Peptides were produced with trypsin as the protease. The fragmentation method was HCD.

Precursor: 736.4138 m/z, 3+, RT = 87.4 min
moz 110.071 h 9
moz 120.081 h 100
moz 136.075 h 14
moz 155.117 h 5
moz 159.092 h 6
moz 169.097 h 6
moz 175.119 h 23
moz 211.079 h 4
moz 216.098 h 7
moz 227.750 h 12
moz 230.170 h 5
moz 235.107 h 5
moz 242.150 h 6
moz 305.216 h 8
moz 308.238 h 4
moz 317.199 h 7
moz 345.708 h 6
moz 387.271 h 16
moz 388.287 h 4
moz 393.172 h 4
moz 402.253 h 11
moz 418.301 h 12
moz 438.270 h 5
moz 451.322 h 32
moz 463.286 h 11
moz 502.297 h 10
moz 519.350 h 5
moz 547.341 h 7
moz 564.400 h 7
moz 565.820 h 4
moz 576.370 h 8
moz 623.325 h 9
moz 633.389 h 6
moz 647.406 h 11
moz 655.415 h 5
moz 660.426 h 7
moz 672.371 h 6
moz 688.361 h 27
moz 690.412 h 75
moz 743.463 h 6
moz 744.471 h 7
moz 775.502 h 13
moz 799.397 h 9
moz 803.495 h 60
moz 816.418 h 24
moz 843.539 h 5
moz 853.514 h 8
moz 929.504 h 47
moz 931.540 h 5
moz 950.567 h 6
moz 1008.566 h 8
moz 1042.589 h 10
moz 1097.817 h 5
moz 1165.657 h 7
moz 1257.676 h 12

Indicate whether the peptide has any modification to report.
Yes. The peptide carries the following: a TMTpro tag on the N-terminus.

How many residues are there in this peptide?
Residue count: 18.

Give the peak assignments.
imm(F) at 120.081 | y1 at 175.119 | internal-SQ at 216.098 | internal-FS at 235.107 | internal-QI at 242.150 | cleaved tag at 305.216 | y3 at 387.271 | b2 at 463.286 | y4 at 502.297 | b3 at 576.370 | b4 at 633.389 | y6 at 688.361 | b5 at 690.412 | a6 at 775.502 | y7-NH3 at 799.397 | b6 at 803.495 | y7 at 816.418 | y8 at 929.504 | b7 at 950.567 | y9 at 1042.589 | b9 at 1165.657 | y11 at 1257.676

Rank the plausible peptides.
(tmtpro)-GTLGGLFSQILQGEDIVR
ID confidence: 0.90
Could also be: none close

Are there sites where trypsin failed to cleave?
No missed sites.

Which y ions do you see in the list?
y1, y3, y4, y6, y7, y8, y9 and y11.